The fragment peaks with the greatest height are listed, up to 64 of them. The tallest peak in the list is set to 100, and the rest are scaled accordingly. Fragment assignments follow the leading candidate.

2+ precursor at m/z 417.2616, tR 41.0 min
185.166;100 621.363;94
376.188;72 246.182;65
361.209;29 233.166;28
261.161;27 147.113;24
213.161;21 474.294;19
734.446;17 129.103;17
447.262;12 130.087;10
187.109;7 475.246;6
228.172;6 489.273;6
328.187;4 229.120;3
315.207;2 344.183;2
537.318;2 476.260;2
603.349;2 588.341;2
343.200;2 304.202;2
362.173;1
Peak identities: 147.113 y1+, 246.182 y2+, 361.209 y3+, 474.294 y4+, 621.363 y5+, 734.446 y6+, 213.161 b2+, 588.341 b5+, 129.103 y1-H2O+, 130.087 y1-NH3+, 228.172 y2-H2O+, 343.200 y3-H2O+, 344.183 y3-NH3+, 603.349 y5-H2O+, 185.166 a2+, 229.120 internal LD, 233.166 internal IF-CO, 261.161 internal IF, 328.187 internal LDV, 376.188 internal FLD, 489.273 internal IFLD
Match: VIFLDVK
Confidence in the match: 99%
Elemental formula: C41H68N8O10
Theoretical neutral mass: 832.5058 Da
Intensity explained: 94%
From protein: Alpha-crystallin A chain (CRYAA, P02489)
Observed mass: 832.509 Da
Specificity: one end was not made by the enzyme

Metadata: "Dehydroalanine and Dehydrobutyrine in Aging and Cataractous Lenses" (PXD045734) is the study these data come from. The sample was obtained from Homo sapiens. The sample: material: lens fiber cells; extract: urea-insoluble fraction; lens region: outer nucleus. The digestion used trypsin. MS instrument: Q Exactive | fragmentation: HCD.